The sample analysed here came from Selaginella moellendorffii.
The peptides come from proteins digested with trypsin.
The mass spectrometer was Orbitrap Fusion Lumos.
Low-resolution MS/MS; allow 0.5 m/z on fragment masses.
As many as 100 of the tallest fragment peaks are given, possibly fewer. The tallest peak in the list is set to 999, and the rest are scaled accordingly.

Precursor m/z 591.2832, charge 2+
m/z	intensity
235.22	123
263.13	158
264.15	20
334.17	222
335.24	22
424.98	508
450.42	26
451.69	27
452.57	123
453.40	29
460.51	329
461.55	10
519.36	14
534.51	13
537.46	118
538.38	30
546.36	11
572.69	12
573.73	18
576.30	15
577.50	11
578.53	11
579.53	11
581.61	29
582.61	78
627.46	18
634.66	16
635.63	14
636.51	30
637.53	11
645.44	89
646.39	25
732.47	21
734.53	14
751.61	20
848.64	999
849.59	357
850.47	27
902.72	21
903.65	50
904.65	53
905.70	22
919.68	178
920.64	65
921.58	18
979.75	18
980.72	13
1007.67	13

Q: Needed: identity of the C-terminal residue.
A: Arginine, written R.

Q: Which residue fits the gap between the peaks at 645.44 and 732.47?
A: It works out to 87.03, which fits serine (S) (residue mass 87.03).

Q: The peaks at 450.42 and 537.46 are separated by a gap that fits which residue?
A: That is a gap of 87.04, so it matches serine (S) (residue mass 87.03).

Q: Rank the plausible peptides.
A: DFAPDVSFQR
Match probability: 99%

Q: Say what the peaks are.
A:
235.22 a2
263.13 b2
334.17 b3
424.98 y7++
450.42 y3
460.51 y8++
537.46 y4
538.38 y4 13C
582.61 p-H2O++
636.51 y5
637.53 y5 13C
645.44 b6
646.39 b6 13C
732.47 b7
751.61 y6
848.64 y7
849.59 y7 13C
902.72 y8-NH3
919.68 y8
920.64 y8 13C

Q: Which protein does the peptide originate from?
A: Probable hydroxycinnamoyltransferase (BAHDe7-2, D8S6Z1), residues 111 to 120 (shared; other genes: 1).

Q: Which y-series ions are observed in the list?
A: y3, y4, y5, y6, y7 and y8.

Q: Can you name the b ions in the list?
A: b2, b3, b6 and b7.

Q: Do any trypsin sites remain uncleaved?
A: Missed cleavages: none.